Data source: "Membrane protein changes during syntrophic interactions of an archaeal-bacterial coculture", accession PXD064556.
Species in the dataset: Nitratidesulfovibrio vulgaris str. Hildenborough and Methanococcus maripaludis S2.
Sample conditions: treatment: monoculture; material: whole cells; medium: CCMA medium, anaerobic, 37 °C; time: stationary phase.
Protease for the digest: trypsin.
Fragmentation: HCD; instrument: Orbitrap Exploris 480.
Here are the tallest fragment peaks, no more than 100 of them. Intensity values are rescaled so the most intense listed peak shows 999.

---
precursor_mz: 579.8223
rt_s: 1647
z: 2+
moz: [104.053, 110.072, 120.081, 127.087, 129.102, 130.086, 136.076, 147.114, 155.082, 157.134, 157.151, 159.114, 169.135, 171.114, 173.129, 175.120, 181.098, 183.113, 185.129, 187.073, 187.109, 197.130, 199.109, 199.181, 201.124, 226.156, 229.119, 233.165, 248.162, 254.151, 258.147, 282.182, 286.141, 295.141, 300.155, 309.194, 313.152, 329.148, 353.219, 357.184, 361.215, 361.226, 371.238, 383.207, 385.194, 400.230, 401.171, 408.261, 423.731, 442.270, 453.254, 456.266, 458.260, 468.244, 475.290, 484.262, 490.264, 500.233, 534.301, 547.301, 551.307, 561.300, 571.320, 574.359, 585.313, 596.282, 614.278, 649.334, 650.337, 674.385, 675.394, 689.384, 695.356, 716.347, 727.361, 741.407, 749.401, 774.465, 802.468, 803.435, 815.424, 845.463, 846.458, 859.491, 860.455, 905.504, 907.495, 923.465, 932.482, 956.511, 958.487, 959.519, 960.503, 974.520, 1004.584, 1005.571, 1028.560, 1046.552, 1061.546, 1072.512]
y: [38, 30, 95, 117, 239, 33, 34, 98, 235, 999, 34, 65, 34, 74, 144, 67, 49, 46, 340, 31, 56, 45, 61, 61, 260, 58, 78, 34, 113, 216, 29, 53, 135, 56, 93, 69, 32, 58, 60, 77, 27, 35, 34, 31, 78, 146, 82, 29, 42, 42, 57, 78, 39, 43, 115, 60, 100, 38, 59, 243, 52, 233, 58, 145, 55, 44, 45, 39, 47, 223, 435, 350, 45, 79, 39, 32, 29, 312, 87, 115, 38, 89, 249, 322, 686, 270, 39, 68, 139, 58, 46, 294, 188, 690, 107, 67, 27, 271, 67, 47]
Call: ALDGLDVNITK
Posterior probability: 99%
Other possibilities: nothing close
Monoisotopic mass: 1157.6292 Da
Bond coverage: 8 of 10
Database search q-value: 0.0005
Neutral mass: 1157.630 Da
Order not fixed by the main ion series: A1-L2, N8-I9
Peak assignments: 129.102 = y1-H2O | 130.086 = y1-NH3 | 147.114 = y1 | 157.134 = a2 | 185.129 = b2 | 248.162 = y2 | 286.141 = int. LDG | 300.155 = b3 | 329.148 = int. DVN | 401.171 = int. DGLD | 458.260 = y4-NH3 | 475.290 = y4 | 574.359 = y5 | 689.384 = y6 | 802.468 = y7 | 859.491 = y8 | 956.511 = y9-H2O | 974.520 = y9